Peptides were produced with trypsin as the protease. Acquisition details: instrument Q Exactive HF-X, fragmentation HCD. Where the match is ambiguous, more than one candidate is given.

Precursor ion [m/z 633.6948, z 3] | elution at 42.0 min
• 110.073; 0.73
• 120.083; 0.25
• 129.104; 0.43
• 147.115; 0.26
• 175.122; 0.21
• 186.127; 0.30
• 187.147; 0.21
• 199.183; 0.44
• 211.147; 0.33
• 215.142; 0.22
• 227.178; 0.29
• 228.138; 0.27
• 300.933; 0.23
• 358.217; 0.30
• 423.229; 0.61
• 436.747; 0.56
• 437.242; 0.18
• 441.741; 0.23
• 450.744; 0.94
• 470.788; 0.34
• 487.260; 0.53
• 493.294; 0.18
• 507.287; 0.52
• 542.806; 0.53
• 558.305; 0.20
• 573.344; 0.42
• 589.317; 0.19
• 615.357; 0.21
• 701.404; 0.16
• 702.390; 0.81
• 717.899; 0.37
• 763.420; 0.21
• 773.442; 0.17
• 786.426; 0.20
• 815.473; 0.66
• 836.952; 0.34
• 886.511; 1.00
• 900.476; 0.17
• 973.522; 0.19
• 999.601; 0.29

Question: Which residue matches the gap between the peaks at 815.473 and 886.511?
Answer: Spacing 71.038 -> alanine (A), residue mass 71.037.

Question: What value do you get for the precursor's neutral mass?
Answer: 1898.063 Da, the result of (m/z minus 1.00728) times 3.

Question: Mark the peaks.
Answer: 886.51 = y8; 450.74 = b9²⁺; 702.39 = y6; 110.07 = imm. H; 815.47 = y7; 542.81 = b11²⁺; 507.29 = b10²⁺; 199.18 = a2; 573.34 = y5; 717.90 = y14²⁺; 836.95 = y16²⁺; 211.15 = internal LP; 227.18 = b2; 999.60 = y9; 441.74 = b9-H2O²⁺; 215.14 = internal LT; 763.42 = b8; 175.12 = y1; 187.15 = internal LT-CO; 786.43 = y15²⁺; 558.31 = y16³⁺; 900.48 = b9

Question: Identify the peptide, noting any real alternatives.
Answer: ILTHGGPSHLAIESTLPR [0.99]